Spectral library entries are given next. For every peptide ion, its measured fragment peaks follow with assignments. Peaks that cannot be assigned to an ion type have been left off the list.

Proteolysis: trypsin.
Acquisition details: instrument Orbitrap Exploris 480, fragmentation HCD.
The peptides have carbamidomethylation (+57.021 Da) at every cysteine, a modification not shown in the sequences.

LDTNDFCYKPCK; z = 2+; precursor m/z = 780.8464
120.081	6	Imm-F
129.103	30	y1-H2O
130.087	5	y1-NH3
133.043	5	Imm-C(cam)
136.076	5	Imm-Y
147.113	12	y1
201.124	15	a2
216.098	10	TN internal
217.081	5	DT internal
229.118	30	b2
258.091	15	PC internal
292.165	6	YK internal
307.144	15	y2
313.115	4	DTN-H2O internal
324.101	5	CY internal
330.167	8	b3
331.125	16	DTN internal
386.187	5	y3-H2O
404.197	100	y3
423.134	4	DFC internal
446.153	7	DTND internal
452.197	7	CYK internal
501.730	4	y7(2+)
532.292	23	y4
541.224	6	b5-H2O
542.211	5	b5-NH3
559.239	15	b5
616.265	11	y9(2+)
657.784	5	y10-H2O(2+)
658.278	8	y10-NH3(2+)
666.790	46	y10(2+)
689.283	4	b6-NH3
695.356	18	y5
706.302	5	b6
715.301	5	y11-H2O(2+)
715.795	6	y11-NH3(2+)
724.304	22	y11(2+)
771.842	13	parent-H2O(2+)
772.339	20	parent-NH3(2+)
855.387	37	y6
866.339	4	b7
1002.455	36	y7
1117.484	27	y8
1157.496	4	b9
1214.501	4	y9-NH3
1231.528	17	y9
1315.547	4	y10-NH3
1332.576	11	y10
1447.601	7	y11
Assignment confidence: 0.99